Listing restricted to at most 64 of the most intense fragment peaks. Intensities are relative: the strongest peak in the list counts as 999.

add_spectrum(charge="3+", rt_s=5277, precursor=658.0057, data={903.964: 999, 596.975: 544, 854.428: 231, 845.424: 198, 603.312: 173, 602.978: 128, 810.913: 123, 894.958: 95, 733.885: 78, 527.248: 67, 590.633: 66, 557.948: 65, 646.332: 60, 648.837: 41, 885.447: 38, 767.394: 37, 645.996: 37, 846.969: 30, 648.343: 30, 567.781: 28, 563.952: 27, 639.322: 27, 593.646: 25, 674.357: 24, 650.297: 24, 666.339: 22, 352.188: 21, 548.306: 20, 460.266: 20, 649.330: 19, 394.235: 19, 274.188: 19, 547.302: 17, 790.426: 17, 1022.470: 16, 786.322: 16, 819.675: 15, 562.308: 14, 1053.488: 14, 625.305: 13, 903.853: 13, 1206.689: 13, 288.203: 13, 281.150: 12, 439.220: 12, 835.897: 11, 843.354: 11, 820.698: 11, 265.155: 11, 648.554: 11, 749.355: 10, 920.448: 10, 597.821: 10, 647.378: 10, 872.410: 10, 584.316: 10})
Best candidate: NRLPIVSDDLSHWSSVF [0.85]
PTMs: none
Bond coverage: 6 of 16
Protein match: Transformation/transcription domain-associated protein (Trrap, Q80YV3)
Species: Mus musculus
Precursor neutral mass: 1970.995 Da
Explained peaks:
y2: 265.155
y3: 352.188
y4: 439.220
y5: 625.305
b10²⁺: 562.308
b12²⁺: 674.357
b13²⁺: 767.394
b14²⁺: 810.913
b15²⁺: 854.428
b16²⁺: 903.964
b15-H2O²⁺: 845.424
b16-H2O²⁺: 894.958

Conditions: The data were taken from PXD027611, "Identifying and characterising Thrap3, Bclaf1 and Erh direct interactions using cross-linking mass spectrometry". Organism of origin: Mus musculus. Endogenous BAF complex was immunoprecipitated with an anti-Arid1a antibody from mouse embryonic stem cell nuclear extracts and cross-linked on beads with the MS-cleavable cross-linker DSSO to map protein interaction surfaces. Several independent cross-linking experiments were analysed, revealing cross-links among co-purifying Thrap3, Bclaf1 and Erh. Sample details: strain: mouse embryonic stem cells; material: nuclear extract; treatment: DSSO cross-linking; extract: anti-ARID1A immunoprecipitation, high-pH reversed-phase fractionated. The proteins underwent trypsin digestion. Instrument = Orbitrap Fusion Lumos; fragmentation = CID.